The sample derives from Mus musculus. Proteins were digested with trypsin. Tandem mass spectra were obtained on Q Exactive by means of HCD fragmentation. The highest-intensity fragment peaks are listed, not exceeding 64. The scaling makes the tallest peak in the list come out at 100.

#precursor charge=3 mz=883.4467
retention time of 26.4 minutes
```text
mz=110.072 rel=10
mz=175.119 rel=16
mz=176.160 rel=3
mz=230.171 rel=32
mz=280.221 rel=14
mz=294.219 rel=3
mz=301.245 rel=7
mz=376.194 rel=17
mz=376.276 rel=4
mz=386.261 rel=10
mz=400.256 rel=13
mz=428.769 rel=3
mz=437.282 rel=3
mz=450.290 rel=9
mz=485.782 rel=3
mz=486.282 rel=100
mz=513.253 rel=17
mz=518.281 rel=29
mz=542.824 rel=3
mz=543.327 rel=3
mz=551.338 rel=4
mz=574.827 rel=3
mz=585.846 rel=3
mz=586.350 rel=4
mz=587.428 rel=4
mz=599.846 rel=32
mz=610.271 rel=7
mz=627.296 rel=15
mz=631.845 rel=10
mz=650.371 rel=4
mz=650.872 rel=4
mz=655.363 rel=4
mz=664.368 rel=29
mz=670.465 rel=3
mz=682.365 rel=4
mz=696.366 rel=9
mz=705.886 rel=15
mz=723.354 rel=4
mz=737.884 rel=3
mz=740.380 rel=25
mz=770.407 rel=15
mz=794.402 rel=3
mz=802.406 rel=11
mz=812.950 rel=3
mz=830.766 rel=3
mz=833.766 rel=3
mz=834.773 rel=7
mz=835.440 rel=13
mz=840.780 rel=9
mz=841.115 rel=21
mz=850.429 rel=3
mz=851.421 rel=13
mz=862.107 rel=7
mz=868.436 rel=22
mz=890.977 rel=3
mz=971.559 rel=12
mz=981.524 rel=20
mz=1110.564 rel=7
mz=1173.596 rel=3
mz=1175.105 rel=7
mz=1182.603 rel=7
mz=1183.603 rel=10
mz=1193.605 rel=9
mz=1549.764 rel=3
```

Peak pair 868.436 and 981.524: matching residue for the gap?
Spacing 113.088 -> leucine or isoleucine (L/I), residue mass 113.084.

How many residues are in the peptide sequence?
It contains 18 residues.

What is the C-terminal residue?
Arginine, R.

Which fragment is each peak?
110.072 -> H immonium; 175.119 -> y(1); 230.171 -> intact tag; 294.219 -> b(1)^2; 376.194 -> y(3); 513.253 -> y(4); 518.281 -> b(5)^2; 574.827 -> b(6)^2; 587.428 -> b(1); 610.271 -> y(5)-17; 627.296 -> y(5); 631.845 -> b(7)^2; 670.465 -> b(2)-64; 696.366 -> b(8)^2; 723.354 -> y(6)-17; 740.380 -> y(6); 850.429 -> y(7)-18; 851.421 -> y(7)-17; 862.107 -> precursor-64^3; 868.436 -> y(7); 971.559 -> b(5)-64; 981.524 -> y(8); 1110.564 -> y(9); 1193.605 -> y(10)-64; 1549.764 -> y(13)-64

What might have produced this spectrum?
[TMT6plex]-K[TMT6plex]M[Oxidation]EGDLNEM[Oxidation]EIQLNHSNR, secure

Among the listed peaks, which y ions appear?
y1, y3, y4, y5, y6, y7, y8 and y9.

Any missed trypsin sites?
1 in total, after K1.